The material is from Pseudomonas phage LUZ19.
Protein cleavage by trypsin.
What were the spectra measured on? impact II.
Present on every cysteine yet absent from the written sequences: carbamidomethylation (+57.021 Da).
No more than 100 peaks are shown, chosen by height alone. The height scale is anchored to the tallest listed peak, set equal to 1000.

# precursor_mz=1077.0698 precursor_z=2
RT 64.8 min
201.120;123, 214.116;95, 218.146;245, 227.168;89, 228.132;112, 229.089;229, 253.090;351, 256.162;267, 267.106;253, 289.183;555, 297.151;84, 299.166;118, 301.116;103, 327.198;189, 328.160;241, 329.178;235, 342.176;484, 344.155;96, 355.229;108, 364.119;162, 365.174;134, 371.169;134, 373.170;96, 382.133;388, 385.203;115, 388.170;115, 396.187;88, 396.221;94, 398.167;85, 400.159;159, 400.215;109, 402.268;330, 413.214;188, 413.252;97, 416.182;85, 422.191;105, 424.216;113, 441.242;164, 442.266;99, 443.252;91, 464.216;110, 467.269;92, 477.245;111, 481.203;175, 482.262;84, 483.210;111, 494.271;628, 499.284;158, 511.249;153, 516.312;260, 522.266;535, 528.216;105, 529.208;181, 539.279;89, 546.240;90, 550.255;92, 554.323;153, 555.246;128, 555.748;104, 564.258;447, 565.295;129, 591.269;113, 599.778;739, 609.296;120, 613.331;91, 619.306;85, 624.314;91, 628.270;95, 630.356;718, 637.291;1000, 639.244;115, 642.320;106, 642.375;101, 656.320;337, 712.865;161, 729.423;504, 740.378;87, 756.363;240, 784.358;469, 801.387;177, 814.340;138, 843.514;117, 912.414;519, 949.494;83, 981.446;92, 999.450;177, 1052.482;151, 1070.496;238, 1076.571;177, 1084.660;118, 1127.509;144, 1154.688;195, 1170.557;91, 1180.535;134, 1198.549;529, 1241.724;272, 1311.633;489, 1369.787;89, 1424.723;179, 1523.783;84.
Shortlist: {"GVVEHDFQSAGALLVNNLAAK": "99%"}
Modifications: none
Formula: C95H153N27O30
Precursor mass error: -1.2 ppm
Bonds covered: 17 of 20
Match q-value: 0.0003
Observed mass: 2152.125 Da
Marked peaks:
  201.120 y2-NH3
  214.116 int VN
  218.146 y2
  228.132 int NL
  253.090 int HD
  256.162 b3
  267.106 int EH
  289.183 y3
  328.160 int VNN
  342.176 int NNL
  344.155 int QSAG
  382.133 int EHD
  385.203 b4
  400.159 int HDF
  402.268 y4
  413.214 int NNLA
  441.242 int LVNN
  481.203 int VEHD
  494.271 a5
  499.284 y5-NH3
  516.312 y5
  522.266 b5
  528.216 int HDFQ
  555.246 b11-H2O 2+
  555.748 b11-H2O 2+ M+1
  564.258 b11 2+
  591.269 b12-NH3 2+
  599.778 b12 2+
  609.296 a6
  613.331 y6-NH3
  630.356 y6
  637.291 b6
  656.320 b13 2+
  712.865 b14 2+
  729.423 y7
  756.363 a7
  784.358 b7
  912.414 b8
  949.494 y18 2+
  981.446 b9-H2O
  999.450 b9
  1052.482 b10-H2O
  1070.496 b10
  1127.509 b11
  1154.688 y12
  1170.557 a12
  1180.535 b12-H2O
  1198.549 b12
  1241.724 y13
  1311.633 b13
  1369.787 y14
  1424.723 b14
  1523.783 b15